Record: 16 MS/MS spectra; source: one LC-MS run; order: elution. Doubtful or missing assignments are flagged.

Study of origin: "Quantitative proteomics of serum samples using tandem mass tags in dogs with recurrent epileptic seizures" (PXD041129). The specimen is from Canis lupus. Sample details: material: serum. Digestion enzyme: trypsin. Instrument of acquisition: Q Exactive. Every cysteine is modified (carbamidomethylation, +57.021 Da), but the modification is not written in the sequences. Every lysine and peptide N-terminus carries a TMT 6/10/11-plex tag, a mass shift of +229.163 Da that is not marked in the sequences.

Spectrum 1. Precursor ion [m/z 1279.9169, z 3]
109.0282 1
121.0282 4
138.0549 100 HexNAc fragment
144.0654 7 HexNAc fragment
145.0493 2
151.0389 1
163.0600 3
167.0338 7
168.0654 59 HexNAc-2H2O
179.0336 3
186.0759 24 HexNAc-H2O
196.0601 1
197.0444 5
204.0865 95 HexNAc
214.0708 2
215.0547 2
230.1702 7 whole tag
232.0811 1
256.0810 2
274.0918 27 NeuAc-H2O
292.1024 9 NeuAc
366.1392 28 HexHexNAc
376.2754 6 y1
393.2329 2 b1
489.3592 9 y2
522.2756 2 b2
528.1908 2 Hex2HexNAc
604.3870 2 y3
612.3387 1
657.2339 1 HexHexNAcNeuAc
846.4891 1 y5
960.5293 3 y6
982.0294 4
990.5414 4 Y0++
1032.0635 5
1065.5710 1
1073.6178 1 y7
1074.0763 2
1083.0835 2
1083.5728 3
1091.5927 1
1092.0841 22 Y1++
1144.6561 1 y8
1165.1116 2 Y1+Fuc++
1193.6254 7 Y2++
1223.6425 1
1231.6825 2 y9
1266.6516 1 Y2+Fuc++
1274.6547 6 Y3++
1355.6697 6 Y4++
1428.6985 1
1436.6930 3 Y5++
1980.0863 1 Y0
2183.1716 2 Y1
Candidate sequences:
1. YEN[Glycan:HexNAc3Hex5Fuc1NeuAc1]LSAINNQDIK via the M+1 peak (very likely, 90%)
Measured neutral mass: 3836.729 Da (M+1 peak)

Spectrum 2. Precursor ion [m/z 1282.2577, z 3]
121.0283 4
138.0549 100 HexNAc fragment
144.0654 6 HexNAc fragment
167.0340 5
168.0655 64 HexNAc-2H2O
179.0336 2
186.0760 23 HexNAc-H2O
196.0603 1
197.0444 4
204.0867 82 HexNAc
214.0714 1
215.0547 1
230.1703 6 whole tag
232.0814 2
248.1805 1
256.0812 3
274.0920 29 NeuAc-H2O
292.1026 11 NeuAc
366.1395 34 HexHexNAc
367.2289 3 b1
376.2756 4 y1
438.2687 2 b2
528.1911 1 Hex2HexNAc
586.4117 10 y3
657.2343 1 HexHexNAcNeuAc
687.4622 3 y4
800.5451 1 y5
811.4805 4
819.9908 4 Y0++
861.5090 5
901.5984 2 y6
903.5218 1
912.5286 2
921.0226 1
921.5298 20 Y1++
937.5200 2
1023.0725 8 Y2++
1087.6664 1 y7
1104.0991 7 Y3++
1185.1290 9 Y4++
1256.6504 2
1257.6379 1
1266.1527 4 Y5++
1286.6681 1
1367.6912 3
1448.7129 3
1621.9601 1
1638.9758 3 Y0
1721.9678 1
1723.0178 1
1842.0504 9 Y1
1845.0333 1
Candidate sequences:
1. HAN[Glycan:HexNAc4Hex5NeuAc2]WTLTPLK via the M+1 peak (very likely, 90%)
Organism: Canis lupus; Measured neutral mass: 3843.751 Da (M+1 peak)

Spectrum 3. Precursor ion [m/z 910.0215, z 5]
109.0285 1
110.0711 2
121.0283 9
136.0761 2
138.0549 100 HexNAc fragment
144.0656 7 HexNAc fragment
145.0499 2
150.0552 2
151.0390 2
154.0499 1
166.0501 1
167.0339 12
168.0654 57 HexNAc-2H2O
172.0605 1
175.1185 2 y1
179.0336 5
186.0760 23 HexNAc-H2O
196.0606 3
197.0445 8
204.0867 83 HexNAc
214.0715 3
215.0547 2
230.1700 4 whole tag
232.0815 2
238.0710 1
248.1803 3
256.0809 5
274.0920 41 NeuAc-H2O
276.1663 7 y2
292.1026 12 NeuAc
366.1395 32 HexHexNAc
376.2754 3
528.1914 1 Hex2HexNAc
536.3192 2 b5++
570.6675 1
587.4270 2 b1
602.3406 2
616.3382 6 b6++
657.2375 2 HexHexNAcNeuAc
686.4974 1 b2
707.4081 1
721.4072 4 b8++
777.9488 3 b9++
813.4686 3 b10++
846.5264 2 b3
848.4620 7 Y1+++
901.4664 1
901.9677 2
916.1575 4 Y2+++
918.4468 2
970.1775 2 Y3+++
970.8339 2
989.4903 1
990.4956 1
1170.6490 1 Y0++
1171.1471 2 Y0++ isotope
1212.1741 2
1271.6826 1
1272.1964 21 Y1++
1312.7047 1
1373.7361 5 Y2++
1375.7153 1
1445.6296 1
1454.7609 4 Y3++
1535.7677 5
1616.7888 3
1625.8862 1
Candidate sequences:
1. KVCPQCPLLAPLN[Glycan:HexNAc4Hex5NeuAc2]DTR via the M+1 peak (very likely, 90%)
Organism: Canis lupus; Measured neutral mass: 4545.071 Da (M+1 peak)

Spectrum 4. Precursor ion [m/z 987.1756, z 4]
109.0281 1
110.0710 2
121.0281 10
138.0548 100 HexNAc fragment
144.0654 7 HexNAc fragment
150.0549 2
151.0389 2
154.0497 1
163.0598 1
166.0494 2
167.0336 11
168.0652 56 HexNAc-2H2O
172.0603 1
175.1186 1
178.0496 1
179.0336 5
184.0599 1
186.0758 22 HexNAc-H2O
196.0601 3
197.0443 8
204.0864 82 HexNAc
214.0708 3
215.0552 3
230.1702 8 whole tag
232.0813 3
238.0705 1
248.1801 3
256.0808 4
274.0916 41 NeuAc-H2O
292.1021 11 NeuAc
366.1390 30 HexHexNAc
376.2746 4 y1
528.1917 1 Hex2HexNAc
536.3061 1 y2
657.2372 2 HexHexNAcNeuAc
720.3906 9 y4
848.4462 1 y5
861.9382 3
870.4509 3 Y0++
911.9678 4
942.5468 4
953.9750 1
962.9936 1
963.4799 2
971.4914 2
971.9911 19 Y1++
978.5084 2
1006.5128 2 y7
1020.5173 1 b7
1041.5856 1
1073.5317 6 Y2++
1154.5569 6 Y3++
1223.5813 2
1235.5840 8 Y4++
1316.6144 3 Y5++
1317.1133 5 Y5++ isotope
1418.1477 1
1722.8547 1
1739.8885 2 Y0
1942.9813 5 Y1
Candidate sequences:
1. FGN[Glycan:HexNAc4Hex5NeuAc2]WSAQPSCK via the M+1 peak (very likely, 90%)
Organism: Canis lupus; Measured neutral mass: 3944.673 Da (M+1 peak)

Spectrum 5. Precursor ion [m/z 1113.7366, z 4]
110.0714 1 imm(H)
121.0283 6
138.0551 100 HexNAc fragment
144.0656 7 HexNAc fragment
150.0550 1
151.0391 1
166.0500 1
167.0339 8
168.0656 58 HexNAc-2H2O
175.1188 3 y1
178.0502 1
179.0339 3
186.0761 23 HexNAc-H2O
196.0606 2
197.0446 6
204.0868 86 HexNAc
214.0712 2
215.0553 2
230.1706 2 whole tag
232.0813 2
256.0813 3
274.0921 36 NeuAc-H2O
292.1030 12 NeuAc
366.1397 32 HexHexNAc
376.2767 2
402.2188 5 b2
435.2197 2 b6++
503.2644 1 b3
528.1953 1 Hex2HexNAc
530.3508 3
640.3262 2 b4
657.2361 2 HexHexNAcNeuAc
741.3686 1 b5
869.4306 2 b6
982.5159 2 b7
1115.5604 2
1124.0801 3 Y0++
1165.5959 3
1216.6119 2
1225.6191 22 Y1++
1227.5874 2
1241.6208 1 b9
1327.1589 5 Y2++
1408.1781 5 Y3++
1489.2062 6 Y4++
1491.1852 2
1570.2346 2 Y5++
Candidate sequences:
1. GDTHTQIMQGLGFN[Glycan:HexNAc4Hex5NeuAc2]LTER (very likely, 90%)
Measured neutral mass: 4450.917 Da

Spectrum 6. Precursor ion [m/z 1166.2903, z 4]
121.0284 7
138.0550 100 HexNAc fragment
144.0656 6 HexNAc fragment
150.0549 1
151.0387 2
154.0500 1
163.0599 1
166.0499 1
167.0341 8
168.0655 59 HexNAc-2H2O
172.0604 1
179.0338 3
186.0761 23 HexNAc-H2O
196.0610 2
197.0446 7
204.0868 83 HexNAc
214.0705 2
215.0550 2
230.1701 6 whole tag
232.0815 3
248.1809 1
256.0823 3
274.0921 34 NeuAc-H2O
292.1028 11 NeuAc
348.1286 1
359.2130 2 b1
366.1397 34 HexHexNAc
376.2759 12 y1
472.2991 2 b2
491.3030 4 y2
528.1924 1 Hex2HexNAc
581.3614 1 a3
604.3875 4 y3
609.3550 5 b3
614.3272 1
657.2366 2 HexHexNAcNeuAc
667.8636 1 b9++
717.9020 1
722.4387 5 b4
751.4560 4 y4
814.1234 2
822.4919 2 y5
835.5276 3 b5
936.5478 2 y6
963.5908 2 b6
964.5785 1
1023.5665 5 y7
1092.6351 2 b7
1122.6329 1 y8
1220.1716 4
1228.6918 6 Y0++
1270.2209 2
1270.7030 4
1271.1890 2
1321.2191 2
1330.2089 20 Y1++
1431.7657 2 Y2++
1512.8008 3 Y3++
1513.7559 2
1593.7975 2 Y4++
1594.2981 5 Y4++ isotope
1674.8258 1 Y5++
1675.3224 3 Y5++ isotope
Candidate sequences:
1. ELHLLQEQN[Glycan:HexNAc4Hex5NeuAc2]VSNAFLDK via the M+1 peak (very likely, 90%)
Measured neutral mass: 4661.132 Da (M+1 peak)

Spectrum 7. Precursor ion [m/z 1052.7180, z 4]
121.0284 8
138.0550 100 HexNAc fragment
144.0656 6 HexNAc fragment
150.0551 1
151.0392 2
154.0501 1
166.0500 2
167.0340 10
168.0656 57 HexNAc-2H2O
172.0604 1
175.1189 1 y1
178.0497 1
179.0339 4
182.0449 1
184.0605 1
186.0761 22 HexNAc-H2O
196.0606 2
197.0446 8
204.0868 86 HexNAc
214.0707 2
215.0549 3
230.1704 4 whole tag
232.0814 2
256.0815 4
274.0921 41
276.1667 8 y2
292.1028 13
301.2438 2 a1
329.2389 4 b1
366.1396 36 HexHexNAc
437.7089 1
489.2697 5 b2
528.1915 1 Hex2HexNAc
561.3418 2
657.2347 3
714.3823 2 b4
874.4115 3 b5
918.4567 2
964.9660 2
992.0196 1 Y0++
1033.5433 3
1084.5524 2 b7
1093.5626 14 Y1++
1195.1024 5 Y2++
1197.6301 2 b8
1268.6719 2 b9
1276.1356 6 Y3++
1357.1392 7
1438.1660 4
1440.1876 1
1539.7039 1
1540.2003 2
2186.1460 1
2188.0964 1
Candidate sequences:
1. VCPQCPLLAPLNDTR, glycosylated (about 2223 Da of glycan, composition uncertain), taking the precursor as the M+2 isotope peak (very likely, 90%)
Measured neutral mass: 4206.843 Da

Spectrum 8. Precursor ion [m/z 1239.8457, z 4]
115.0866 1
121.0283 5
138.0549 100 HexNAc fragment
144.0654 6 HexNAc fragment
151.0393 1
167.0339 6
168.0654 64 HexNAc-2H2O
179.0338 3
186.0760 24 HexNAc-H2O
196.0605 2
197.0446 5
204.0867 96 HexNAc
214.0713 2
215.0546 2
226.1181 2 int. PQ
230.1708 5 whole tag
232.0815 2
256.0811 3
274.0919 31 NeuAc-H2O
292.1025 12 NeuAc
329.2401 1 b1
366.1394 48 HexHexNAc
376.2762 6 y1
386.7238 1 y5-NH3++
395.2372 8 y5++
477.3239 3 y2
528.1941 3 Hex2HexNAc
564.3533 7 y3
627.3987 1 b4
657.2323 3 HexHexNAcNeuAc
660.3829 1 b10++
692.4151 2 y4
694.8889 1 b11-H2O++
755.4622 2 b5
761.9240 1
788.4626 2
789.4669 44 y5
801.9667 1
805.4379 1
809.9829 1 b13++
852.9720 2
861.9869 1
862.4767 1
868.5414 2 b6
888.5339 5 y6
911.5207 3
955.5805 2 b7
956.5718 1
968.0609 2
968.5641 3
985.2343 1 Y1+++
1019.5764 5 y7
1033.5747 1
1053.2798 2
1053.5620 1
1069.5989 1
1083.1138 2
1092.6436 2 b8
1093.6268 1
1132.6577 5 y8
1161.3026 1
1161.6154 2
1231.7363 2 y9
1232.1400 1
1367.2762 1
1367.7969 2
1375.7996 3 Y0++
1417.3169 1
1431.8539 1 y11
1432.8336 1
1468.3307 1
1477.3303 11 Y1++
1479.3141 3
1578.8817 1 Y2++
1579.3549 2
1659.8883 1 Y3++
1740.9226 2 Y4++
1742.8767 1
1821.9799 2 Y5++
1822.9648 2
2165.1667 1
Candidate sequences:
1. VGQLQLSHN[Glycan:HexNAc4Hex5NeuAc2]LSLVIMVPQSTK via the M+1 peak (very likely, 90%)
Organism: Canis lupus; Measured neutral mass: 4955.354 Da (M+1 peak)

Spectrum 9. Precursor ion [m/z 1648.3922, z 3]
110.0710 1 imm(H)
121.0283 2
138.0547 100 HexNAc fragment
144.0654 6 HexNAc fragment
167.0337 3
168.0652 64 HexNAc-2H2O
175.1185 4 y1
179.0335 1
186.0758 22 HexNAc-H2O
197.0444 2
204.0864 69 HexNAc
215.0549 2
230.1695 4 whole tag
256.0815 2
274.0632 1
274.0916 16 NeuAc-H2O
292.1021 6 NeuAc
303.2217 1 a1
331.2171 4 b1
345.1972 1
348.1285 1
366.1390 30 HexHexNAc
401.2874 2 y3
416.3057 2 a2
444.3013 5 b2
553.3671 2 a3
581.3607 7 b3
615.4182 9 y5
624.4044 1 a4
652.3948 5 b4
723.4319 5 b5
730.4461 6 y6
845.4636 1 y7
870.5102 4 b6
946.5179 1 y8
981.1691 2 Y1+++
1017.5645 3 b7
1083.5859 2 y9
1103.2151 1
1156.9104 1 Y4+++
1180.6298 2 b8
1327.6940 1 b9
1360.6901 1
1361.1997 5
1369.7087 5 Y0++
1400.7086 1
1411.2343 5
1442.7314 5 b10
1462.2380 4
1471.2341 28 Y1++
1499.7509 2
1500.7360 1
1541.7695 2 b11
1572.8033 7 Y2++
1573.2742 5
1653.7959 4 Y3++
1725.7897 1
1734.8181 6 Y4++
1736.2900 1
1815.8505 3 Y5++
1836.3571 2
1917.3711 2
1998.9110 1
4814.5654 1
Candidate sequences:
1. TIHAAFFYFDVN[Glycan:HexNAc4Hex5NeuAc2]HTDDTILLR (very likely, 90%)
Measured neutral mass: 4942.155 Da

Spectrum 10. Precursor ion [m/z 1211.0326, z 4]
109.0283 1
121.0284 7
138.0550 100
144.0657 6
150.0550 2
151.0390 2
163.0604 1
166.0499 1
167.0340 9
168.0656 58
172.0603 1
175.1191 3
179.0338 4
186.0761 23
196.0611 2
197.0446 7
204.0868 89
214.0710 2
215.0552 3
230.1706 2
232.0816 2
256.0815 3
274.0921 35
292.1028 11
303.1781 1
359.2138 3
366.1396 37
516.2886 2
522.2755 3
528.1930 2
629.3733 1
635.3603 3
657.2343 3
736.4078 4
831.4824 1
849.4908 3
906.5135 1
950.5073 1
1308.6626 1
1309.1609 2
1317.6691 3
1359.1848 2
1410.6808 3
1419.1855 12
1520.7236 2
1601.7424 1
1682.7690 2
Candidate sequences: unassigned
Measured neutral mass: 4840.101 Da

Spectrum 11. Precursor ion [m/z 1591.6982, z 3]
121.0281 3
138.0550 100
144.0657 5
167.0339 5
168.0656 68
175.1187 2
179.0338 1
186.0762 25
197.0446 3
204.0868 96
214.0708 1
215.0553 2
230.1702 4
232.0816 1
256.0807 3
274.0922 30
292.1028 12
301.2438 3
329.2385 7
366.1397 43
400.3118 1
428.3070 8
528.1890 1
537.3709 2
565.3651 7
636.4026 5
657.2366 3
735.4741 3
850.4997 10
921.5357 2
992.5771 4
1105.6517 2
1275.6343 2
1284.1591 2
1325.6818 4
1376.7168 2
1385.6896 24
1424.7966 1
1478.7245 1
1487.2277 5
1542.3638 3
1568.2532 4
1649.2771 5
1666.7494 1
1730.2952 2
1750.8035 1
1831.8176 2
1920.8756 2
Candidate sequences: unknown
Measured neutral mass: 4772.073 Da

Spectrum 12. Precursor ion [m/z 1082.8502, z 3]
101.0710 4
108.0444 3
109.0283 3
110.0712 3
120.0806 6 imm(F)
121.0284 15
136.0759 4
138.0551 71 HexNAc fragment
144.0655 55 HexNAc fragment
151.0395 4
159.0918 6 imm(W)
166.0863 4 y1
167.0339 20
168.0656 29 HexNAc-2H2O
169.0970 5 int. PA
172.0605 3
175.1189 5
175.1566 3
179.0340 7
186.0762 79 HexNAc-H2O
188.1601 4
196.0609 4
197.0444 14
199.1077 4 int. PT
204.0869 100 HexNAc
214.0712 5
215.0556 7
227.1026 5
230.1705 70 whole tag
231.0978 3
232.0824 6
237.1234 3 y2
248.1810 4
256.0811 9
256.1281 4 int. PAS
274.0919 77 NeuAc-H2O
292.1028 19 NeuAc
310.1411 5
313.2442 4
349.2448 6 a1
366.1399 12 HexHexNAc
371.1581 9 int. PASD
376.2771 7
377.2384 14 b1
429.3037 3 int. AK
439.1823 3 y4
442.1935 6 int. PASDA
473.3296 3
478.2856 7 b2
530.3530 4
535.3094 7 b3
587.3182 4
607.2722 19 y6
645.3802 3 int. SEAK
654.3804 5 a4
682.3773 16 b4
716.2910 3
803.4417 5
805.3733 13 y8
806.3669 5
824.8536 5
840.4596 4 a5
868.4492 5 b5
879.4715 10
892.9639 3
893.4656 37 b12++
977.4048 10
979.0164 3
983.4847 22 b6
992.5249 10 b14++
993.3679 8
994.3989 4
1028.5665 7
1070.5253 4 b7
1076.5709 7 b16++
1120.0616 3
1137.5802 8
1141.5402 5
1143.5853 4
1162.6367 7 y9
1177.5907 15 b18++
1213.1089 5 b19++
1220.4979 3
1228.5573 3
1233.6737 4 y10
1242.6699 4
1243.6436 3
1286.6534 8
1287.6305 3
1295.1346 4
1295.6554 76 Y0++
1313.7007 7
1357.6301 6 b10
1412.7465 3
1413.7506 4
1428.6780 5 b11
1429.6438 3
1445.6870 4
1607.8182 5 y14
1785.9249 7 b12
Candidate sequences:
1. FTGFWDSASEAKPTPASDAF and O-linked sugar of composition HexNAc1Hex1NeuAc1 (+656.228 Da), position not fixed by the fragments (very likely, 90%)
Measured neutral mass: 3245.529 Da

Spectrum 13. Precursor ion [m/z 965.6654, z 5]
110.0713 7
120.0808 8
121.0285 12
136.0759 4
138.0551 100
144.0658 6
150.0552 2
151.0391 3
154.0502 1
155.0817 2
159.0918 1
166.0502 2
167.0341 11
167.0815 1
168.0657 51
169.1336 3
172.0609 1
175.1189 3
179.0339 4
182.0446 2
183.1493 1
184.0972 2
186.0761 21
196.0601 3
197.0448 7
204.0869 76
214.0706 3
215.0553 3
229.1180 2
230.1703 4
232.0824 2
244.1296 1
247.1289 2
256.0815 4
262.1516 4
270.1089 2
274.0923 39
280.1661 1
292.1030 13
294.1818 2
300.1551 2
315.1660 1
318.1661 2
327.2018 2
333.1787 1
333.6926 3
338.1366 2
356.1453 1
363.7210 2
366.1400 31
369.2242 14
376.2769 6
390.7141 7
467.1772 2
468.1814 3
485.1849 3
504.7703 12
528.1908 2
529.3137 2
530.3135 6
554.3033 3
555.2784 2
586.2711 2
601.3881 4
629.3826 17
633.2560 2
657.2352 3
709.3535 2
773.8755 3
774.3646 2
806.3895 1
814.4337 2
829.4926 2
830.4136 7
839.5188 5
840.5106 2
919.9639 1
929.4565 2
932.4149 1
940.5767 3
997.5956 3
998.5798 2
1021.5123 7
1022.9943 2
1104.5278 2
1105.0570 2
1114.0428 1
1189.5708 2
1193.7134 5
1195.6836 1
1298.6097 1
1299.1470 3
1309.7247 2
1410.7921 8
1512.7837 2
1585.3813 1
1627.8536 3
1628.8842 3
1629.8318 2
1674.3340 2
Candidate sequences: no peptide assigned
Measured neutral mass: 4823.291 Da

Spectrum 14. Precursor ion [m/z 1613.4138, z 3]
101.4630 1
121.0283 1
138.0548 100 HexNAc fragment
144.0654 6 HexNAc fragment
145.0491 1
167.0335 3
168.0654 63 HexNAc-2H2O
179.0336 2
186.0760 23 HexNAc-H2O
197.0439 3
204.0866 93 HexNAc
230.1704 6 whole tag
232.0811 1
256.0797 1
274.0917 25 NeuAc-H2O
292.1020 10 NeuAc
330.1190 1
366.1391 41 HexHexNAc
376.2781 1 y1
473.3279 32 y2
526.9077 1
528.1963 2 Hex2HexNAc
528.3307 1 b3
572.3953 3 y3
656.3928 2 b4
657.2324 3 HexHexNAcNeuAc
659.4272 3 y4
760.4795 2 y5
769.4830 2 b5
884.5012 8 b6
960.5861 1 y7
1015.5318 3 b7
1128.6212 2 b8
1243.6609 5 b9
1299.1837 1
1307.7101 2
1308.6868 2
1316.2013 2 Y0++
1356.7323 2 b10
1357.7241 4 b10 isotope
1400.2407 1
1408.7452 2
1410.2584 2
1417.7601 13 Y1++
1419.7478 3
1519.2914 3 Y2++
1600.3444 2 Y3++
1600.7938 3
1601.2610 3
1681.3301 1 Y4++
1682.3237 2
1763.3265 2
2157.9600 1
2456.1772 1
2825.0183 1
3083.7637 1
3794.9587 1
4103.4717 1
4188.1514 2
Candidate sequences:
1. GLQQLDMLDLSN[Glycan:HexNAc4Hex5NeuAc2]NSLTSVPK via the M+2 peak (very likely, 90%)
Measured neutral mass: 4837.220 Da (M+2 peak)

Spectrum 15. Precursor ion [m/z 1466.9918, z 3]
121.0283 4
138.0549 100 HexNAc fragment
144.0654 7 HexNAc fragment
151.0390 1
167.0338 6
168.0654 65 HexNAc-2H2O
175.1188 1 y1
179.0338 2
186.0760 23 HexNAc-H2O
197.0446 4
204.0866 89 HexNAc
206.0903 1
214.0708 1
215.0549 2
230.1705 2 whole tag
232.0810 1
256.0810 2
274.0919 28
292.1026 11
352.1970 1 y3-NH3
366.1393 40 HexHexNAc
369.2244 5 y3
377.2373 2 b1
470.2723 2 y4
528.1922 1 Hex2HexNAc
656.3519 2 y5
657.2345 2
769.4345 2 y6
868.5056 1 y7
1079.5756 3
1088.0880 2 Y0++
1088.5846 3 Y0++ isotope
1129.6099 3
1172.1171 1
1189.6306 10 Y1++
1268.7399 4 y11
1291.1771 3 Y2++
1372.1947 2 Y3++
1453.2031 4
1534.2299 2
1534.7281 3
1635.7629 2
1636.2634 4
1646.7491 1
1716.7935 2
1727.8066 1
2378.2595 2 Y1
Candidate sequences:
1. FANETDSTVLVIWTPPR plus an N-glycan near 2223 Da; its composition is open, taking the precursor as the M+1 isotope peak (very likely, 90%)
Measured neutral mass: 4397.954 Da

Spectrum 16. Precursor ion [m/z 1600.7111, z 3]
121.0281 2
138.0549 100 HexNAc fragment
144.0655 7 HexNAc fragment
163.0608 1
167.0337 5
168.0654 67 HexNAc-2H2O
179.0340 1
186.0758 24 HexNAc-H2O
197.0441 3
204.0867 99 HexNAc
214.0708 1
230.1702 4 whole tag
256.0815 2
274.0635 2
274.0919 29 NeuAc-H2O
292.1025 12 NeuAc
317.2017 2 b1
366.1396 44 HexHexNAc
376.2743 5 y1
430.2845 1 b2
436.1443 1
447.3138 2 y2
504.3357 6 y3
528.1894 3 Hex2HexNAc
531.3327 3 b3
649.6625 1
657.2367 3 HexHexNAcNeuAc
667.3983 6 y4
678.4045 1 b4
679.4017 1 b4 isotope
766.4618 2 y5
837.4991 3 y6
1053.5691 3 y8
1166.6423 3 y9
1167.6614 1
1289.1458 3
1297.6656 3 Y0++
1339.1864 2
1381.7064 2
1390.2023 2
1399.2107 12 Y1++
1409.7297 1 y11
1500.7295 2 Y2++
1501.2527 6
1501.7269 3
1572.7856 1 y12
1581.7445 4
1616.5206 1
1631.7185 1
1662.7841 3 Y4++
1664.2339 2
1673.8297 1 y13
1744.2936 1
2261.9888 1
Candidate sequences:
1. SLTFN[Glycan:HexNAc4Hex5NeuAc2]ETYQDISEAVYGAK via the M+1 peak (very likely, 90%)
Measured neutral mass: 4799.111 Da (M+1 peak)